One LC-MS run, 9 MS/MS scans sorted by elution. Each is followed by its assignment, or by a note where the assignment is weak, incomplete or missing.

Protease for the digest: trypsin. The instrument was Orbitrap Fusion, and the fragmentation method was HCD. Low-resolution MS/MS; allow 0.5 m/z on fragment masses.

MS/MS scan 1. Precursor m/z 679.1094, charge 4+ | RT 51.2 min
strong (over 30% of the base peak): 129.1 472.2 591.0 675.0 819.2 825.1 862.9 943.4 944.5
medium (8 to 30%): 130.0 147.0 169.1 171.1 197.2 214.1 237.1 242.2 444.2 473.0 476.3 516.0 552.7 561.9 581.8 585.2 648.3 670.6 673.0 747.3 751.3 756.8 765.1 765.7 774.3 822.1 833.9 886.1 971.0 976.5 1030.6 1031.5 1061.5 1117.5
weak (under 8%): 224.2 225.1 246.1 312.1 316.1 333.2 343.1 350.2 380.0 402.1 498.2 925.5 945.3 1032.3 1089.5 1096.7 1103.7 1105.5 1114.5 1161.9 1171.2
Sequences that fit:
  KISN[Deamidated]GEGVERVFQTHSPVVDSISVK (prob. 85%)
  KISNGEGVERVFQ[Deamidated]THSPVVDSISVK (prob. 10%)
These differ only in where the modification sits.
Chemical formula: C118H193N33O40
Explained intensity: 65%
Annotated peaks (first sequence): y(1)-H2O at 129.1, y(1) at 147.0, a(2) at 214.1, b(2)-NH3 at 225.1, b(2) at 242.2, y(2) at 246.1, b(3)-NH3 at 312.1, y(3) at 333.2, b(4) at 444.2, y(9)^2 at 472.2, y(10)^2 at 516.0, b(16)^3 at 591.0, y(6) at 648.3, parent-H2O^4 at 675.0, y(7) at 747.3, b(21)^3 at 756.8, b(14)-H2O^2 at 765.1, b(14)^2 at 774.3, y(15)^2 at 822.1, y(23)^3 at 825.1, y(24)^3 at 862.9, b(16)^2 at 886.1, y(9) at 943.4, y(9) M+1 at 944.5, y(10) at 1030.6, y(10) M+1 at 1031.5

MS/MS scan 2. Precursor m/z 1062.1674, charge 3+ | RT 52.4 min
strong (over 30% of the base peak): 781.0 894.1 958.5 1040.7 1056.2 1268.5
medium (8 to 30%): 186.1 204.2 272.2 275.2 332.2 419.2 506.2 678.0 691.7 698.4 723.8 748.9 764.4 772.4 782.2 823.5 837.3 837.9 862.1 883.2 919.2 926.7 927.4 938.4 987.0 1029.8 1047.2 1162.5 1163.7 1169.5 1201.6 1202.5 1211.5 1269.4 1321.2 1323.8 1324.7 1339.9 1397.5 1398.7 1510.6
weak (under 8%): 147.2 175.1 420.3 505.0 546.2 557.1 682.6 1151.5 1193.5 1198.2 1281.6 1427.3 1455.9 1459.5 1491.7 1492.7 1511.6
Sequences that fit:
  M[Oxidation]RLEKEIETYHNLLEGGQEDFESSGAGK via the M+1 peak (prob. 85%)
Chemical formula: C135H211N37O50S
Explained intensity: 51%
Taxon: Homo sapiens
Annotated peaks: y(1) at 147.2, y(2)-H2O at 186.1, y(2) at 204.2, y(3) at 275.2, y(4) at 332.2, y(5) at 419.2, y(6) at 506.2, b(4) at 546.2, b(11)^2 at 723.8, b(12)^2 at 781.0, b(13)^2 or y(23)^3 at 837.3, b(14)^2 at 894.1, y(18)^2 at 938.4, b(15)^2 at 958.5, b(16)^2 at 987.0, parent-H2O^3 at 1056.2, y(12)-H2O at 1193.5, b(20)^2 at 1201.6, y(12) at 1211.5, y(13) at 1268.5, y(13) M+1 at 1269.4, a(10) at 1281.6, b(22)^2 at 1339.9, y(14) at 1397.5, y(14) M+1 at 1398.7, y(15)-H2O at 1492.7, y(15) at 1510.6, y(15) M+1 at 1511.6

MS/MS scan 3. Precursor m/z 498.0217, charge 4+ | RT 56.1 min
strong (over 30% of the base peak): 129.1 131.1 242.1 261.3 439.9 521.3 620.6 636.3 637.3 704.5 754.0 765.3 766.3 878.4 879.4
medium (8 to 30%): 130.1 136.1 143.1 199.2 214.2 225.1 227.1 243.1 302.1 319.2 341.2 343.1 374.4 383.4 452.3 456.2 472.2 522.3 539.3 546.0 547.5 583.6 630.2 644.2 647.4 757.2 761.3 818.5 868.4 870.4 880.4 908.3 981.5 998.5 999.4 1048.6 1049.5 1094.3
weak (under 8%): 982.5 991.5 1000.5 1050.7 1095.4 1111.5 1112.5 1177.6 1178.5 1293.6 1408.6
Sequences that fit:
  LQIKVN[Deamidated]DEGIIEDARFK (prob. 75%)
Annotated peaks: y(1)-H2O at 129.1, a(2) at 214.2, b(2)-NH3 at 225.1, b(2) at 242.1, y(4)^2 at 261.3, y(6)^2 at 383.4, y(7)^2 at 439.9, y(4) at 521.3, y(4) M+1 at 522.3, b(10)-H2O^2 at 547.5, y(15)^3 at 583.6, y(5) at 636.3, y(12)^2 at 704.5, y(13)^2 at 754.0, b(14)-H2O^2 at 761.3, y(6) at 765.3, y(6) M+1 at 766.3, y(7) at 878.4, b(9)-NH3 at 981.5, b(9)-NH3 M+1 at 982.5, y(8) at 991.5, b(9) at 998.5, y(9) at 1048.6, b(10) at 1111.5, y(10) at 1177.6, y(10) M+1 at 1178.5

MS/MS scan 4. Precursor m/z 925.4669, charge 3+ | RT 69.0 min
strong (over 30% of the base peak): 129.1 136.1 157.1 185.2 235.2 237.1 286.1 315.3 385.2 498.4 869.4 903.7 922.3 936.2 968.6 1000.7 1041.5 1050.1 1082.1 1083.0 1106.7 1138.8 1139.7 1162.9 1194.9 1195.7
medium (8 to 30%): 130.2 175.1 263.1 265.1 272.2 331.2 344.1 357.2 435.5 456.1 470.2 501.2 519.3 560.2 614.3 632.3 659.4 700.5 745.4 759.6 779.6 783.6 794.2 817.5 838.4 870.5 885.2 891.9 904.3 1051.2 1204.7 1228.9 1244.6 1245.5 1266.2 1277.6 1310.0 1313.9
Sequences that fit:
  GVEVIIYEPVM[Oxidation]KEDSFFNSRLER via the M+1 peak (prob. 85%)
  GVEVIIYEP[Oxidation]VMKEDSFFNSRLER via the M+1 peak (prob. 5%)
These differ only in where the modification sits.
Chemical formula: C124H193N31O39S
Explained intensity: 35%
Annotated peaks (first sequence): a(2) at 129.1, imm. Y at 136.1, b(2) at 157.1, y(1) at 175.1, b(3) at 286.1, b(4) at 385.2, a(5) at 470.2, b(5) at 498.4, y(11)^2 at 700.5, y(18)^3 at 759.6, y(13)^2 at 838.4, y(15)^2 at 936.2, y(17)^2 at 1082.1, y(18)^2 at 1138.8, y(19)^2 at 1194.9, y(20)^2 at 1244.6

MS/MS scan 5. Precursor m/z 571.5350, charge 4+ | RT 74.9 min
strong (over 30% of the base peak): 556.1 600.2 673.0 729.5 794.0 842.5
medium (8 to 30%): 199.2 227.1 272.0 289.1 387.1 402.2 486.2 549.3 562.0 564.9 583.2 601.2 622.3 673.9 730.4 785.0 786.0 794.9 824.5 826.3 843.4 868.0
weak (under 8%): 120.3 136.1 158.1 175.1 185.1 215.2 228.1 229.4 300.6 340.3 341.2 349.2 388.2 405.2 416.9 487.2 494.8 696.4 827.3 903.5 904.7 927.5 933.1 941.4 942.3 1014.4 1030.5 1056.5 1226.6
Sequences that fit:
  RN[Deamidated]DVNPEITDRFEFFIGGR (prob. 90%)
Chemical formula: C101H151N29O32
Explained intensity: 73%
Annotated peaks: y(1)-NH3 at 158.1, y(1) at 175.1, b(2) at 272.0, y(3) at 289.1, b(5)^2 at 300.6, b(3) at 387.1, b(3) M+1 at 388.2, y(4) at 402.2, b(4) at 486.2, b(4) M+1 at 487.2, y(5) at 549.3, y(14)^3 at 562.0, y(9)^2 at 564.9, b(5)-NH3 at 583.2, b(5) at 600.2, b(5) M+1 at 601.2, y(10)^2 at 622.3, y(11)^2 at 673.0, y(6) at 696.4, y(12)^2 at 729.5, y(13)-H2O^2 at 785.0, y(13)^2 at 794.0, b(7) at 826.3, b(7) M+1 at 827.3, y(14)^2 at 842.5, b(14)^2 at 868.0, b(15)^2 at 941.4

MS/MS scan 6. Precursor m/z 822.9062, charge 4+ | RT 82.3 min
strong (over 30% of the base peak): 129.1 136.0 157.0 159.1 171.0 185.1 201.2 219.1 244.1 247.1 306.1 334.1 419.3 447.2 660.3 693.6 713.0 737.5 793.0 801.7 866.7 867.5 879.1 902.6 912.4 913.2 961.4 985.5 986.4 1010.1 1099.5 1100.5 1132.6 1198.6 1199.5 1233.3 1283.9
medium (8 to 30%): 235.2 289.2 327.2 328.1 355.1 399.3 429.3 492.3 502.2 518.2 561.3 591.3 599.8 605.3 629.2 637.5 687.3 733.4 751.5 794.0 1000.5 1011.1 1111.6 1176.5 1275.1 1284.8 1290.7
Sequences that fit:
  GFSFVAITSDDESQAMQTVGVHSIVQQLHR via the M+1 peak (prob. 25%)
  GFSFVAITSDDESQAMQ[Deamidated]TVGVHSIVQQLHR (prob. 15%)
  GFSFVAITSDDESQAMQTVGVHSIVQ[Deamidated]QLHR (prob. 15%)
  GFSFVAITSDDESQAMQTVGVHSIVQQ[Deamidated]LHR (prob. 10%)
Annotated peaks (first sequence): y(1)-H2O or y(2)^2 at 157.0, b(6)-H2O at 591.3, y(11)^2 at 637.5, y(12)^2 at 687.3, y(13)^2 at 737.5, y(16)^2 at 902.6, y(18)^2 at 1010.1, y(22)^2 at 1233.3, y(23)^2 at 1283.9

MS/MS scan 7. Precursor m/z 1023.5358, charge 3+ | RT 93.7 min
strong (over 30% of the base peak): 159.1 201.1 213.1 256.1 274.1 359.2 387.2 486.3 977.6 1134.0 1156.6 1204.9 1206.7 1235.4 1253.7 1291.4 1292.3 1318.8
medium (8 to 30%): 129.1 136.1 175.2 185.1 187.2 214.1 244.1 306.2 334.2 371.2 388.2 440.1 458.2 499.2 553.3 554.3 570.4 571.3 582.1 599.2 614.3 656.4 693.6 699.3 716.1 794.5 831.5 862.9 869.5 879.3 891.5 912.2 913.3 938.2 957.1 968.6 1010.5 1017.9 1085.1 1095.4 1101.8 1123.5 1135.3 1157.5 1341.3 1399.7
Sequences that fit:
  GTDIVLGGSWQAEVAALENPTAEQIEKIK via the M+1 peak (prob. 85%)
Chemical formula: C135H219N35O46
Explained intensity: 38%
Annotated peaks: y(1)-H2O at 129.1, b(3)-H2O at 256.1, b(3) at 274.1, a(4) at 359.2, b(4) at 387.2, a(5) at 458.2, b(5) at 486.3, a(6) at 571.3, b(7) at 656.4, y(7)-H2O at 869.5, y(18)^2 at 977.6, y(10) at 1156.6, y(10) M+1 at 1157.5, y(22)^2 at 1206.7, y(23)^2 at 1235.4, y(11)-NH3 at 1253.7, y(24)^2 at 1291.4, y(25)^2 at 1341.3, y(12) at 1399.7

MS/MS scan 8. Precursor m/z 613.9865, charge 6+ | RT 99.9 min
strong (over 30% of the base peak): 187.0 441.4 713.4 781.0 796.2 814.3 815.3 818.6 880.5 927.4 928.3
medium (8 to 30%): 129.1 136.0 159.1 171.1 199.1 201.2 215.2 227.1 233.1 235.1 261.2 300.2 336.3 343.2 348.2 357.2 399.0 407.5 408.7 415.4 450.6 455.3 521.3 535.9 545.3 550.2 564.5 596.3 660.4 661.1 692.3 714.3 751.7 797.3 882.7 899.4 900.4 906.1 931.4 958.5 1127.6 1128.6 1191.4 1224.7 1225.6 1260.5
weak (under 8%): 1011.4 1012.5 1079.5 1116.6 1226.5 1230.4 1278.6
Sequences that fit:
  VSRPSADTIIGELSGMAK[Acetyl]DFLSHPGGIAHFEQLR (prob. 80%)
Annotated peaks: a(2) at 159.1, b(2) at 187.0, b(3) at 343.2, b(7)^2 at 357.2, y(6)^2 at 415.4, y(7)^2 at 450.6, y(9)^2 at 535.9, y(4) at 545.3, y(10)^2 at 564.5, y(5) at 692.3, b(7) at 713.4, b(7) M+1 at 714.3, y(20)^3 at 751.7, y(21)^3 at 781.0, b(8) at 814.3, b(8) M+1 at 815.3, y(22)^3 at 818.6, y(24)^3 at 880.5, a(9) at 899.4, y(7) at 900.4, b(9) or b(27)^3 at 927.4, a(10) at 1012.5, b(11)-H2O at 1079.5, b(21)^2 at 1116.6, y(10) at 1127.6, y(11) at 1224.7, y(11) M+1 at 1225.6

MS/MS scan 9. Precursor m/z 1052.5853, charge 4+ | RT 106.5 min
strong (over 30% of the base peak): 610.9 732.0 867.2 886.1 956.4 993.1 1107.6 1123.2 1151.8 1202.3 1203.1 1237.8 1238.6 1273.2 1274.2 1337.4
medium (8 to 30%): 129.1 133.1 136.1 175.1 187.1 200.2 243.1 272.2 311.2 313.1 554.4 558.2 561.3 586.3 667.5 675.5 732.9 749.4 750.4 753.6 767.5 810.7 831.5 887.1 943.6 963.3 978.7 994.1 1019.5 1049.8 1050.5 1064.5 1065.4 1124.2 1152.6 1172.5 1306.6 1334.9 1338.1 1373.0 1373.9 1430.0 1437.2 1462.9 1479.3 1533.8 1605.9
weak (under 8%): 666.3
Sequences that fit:
  IGLVRPGTALELLEAQAATGFIVDPVSNLRLPVEEAYKR via the M+1 peak (prob. 80%)
  IGLVRPGTALELLEAQ[Deamidated]AATGFIVDPVSNLRLPVEEAYKR (prob. 10%)
Taxon: Mus musculus
Annotated peaks (first sequence): imm. Y at 136.1, y(1) at 175.1, b(11)^2 at 554.4, b(12)^2 at 610.9, y(5) at 666.3, b(13)^2 at 667.5, b(7)-H2O at 675.5, b(14)^2 at 732.0, y(19)^3 at 749.4, b(15)^2 at 767.5, b(16)^2 at 831.5, b(17)^2 at 867.2, y(15)^2 or y(24)-H2O^3 at 886.1, y(16)^2 at 943.6, b(10) at 978.7, y(17)^2 at 993.1, y(18)^2 at 1049.8, b(11) at 1107.6, y(19)^2 at 1123.2, y(20)^2 at 1151.8, y(21)^2 at 1202.3, y(22)^2 at 1237.8, y(23)^2 at 1273.2, y(24)^2 at 1337.4, y(25)^2 at 1373.0, y(26)^2 at 1437.2, b(14) at 1462.9, b(15) at 1533.8, y(29)-H2O^2 at 1605.9